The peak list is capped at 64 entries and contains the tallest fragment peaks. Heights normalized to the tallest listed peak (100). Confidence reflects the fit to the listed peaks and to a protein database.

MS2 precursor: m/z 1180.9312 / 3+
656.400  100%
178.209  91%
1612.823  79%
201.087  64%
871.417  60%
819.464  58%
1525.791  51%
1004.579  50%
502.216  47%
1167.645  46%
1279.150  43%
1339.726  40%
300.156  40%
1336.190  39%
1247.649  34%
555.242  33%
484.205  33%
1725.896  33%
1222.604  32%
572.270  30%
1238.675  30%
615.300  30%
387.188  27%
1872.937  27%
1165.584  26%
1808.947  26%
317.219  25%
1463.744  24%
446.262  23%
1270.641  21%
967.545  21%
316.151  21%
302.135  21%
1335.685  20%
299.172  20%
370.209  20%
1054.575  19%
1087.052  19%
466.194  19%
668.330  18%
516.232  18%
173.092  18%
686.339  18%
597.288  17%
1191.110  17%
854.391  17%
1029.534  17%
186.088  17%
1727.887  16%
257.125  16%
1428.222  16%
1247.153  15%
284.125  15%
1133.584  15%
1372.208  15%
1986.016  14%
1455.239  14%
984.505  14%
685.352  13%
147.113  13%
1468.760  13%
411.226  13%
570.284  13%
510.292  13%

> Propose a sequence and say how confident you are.
AEVSDIANAILNGTDAIM(ox)LSGETAYGKYPIEAVK
P(correct): 99%

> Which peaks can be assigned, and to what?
{"147.113": "y1 +K", "317.219": "y3 +AV", "446.262": "y4 +E", "656.400": "y6 +PI", "819.464": "y7 +Y", "1004.579": "y9 +GK", "1167.645": "y10 +Y", "1238.675": "y11 +A", "1339.726": "y12 +T", "1468.760": "y13 +E", "1525.791": "y14 +G", "1612.823": "y15 +S", "1725.896": "y16 +L", "1872.937": "y17 +M(ox)", "1986.016": "y18 +I", "1165.584": "y22(2+)", "1222.604": "y23(2+) +N", "1279.150": "y24(2+) +L", "1335.685": "y25(2+) +I", "1428.222": "y27(2+) +NA", "1463.744": "y28(2+) +A", "201.087": "b2 +AE", "300.156": "b3 +V", "387.188": "b4 +S", "502.216": "b5 +D", "615.300": "b6 +I", "686.339": "b7 +A", "871.417": "b9 +NA", "984.505": "b10 +I", "1808.947": "y17-CH4SO", "1133.584": "y22-CH4SO(2+)", "1247.153": "y24-CH4SO(2+)", "1270.641": "y24-NH3(2+)", "1455.239": "y28-NH3(2+)", "484.205": "b5-H2O", "597.288": "b6-H2O", "668.330": "b7-H2O", "854.391": "b9-NH3", "173.092": "a2", "186.088": "int AN", "257.125": "int ANA", "284.125": "int VSD-H2O", "299.172": "int IAN", "302.135": "int VSD", "316.151": "int EVS", "370.209": "int IANA", "411.226": "int PIEA", "510.292": "int PIEAV", "1247.649": "y24-CH4SO(2+) 13C", "1336.190": "y25(2+) 13C"}